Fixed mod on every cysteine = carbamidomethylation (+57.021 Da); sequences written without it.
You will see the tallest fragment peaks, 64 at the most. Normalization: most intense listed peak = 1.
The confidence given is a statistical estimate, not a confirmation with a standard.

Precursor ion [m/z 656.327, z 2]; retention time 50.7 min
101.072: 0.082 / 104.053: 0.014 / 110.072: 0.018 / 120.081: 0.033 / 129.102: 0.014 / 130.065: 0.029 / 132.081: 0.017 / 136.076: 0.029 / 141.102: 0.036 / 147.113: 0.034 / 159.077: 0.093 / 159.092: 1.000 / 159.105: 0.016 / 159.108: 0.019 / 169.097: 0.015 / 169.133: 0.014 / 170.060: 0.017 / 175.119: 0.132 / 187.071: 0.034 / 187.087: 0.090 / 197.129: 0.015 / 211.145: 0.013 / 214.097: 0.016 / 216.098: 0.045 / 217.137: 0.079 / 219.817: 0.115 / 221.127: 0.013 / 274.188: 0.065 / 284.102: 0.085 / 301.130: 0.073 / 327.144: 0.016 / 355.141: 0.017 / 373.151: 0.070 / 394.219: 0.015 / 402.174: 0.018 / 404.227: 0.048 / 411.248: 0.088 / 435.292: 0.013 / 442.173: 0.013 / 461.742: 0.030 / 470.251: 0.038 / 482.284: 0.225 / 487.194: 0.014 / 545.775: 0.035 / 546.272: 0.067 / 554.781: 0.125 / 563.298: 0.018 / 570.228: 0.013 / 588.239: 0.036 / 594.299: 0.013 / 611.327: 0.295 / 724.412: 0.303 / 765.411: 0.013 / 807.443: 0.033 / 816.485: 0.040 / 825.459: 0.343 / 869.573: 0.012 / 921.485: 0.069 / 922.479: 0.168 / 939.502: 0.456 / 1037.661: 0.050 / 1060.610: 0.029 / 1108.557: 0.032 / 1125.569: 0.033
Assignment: DAWNTLEAHVR (high)
Molecular formula: C57H86N18O18
Calculated mass: 1310.6367 Da
Explained intensity: 78%
Cleavages seen: 9 of 10
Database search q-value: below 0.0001
Residues the ladder does not order: D1-A2
Peak labels: 159.09 [imm W]; 939.50 [y8]; 825.46 [y7]; 724.41 [y6]; 611.33 [y5]; 482.28 [y4]; 922.48 [y8-NH3]; 175.12 [y1]; 554.78 [y9-NH3++]; 159.08 [a2]; 411.25 [y3]; 301.13 [WN internal]; 373.15 [b3]; 921.49 [y8-H2O]; 274.19 [y2]; 404.23 [y7-H2O++]; 216.10 [NT internal]; 470.25 [y8++]; 588.24 [b5]; 187.07 [b2]; 807.44 [y7-H2O]; 1108.56 [y9-NH3]; 461.74 [y8-NH3++]; 402.17 [WNT internal]; 110.07 [imm H]; 563.30 [y9++]; 355.14 [b3-H2O]; 394.22 [y3-NH3]; 487.19 [b4]; 594.30 [y5-NH3]; 570.23 [b5-H2O]

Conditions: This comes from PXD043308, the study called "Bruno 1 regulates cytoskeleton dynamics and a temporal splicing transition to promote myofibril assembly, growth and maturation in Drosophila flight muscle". The sample was obtained from Drosophila melanogaster. Sample details: material: flight muscle. The enzyme used for digestion was trypsin. Instrument: Q Exactive HF (fragmentation by HCD).